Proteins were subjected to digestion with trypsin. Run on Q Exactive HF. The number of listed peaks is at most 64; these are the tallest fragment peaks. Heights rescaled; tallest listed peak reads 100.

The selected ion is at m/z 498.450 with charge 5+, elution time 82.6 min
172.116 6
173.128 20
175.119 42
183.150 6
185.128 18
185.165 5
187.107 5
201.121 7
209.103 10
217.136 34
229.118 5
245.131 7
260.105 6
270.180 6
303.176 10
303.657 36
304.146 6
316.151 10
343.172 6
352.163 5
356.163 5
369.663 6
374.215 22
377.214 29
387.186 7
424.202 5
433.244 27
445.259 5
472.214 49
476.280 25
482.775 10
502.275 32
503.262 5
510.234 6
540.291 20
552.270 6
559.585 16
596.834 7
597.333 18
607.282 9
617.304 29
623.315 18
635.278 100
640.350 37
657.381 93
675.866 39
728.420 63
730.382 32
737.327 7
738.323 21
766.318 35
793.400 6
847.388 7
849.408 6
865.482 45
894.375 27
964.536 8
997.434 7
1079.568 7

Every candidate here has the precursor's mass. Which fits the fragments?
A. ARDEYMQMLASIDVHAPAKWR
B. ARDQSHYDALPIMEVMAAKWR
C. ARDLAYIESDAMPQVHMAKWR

Option A: ARDEYMQMLASIDVHAPAKWR. Counting the matched b and y ions gives 17 for A, 2 for B and 2 for C.

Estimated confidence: confident
Identified fragments: 175.119 (y1), 657.381 (y5), 728.420 (y6), 865.482 (y7), 433.244 (y7(2+)), 964.536 (y8), 482.775 (y8(2+)), 1079.568 (y9), 540.291 (y9(2+)), 596.834 (y10(2+)), 640.350 (y11(2+)), 675.866 (y12(2+)), 343.172 (b3), 472.214 (b4), 635.278 (b5), 766.318 (b6), 894.375 (b7), 607.282 (a5), 738.323 (a6), 173.128 (internal-SI-CO), 185.128 (internal-LA), 201.121 (internal-SI), 209.103 (internal-HA), 217.136 (internal-ML-CO), 229.118 (internal-ID), 245.131 (internal-ML), 260.105 (internal-MQ), 316.151 (internal-SID), 352.163 (internal-DVH), 387.186 (internal-ASID)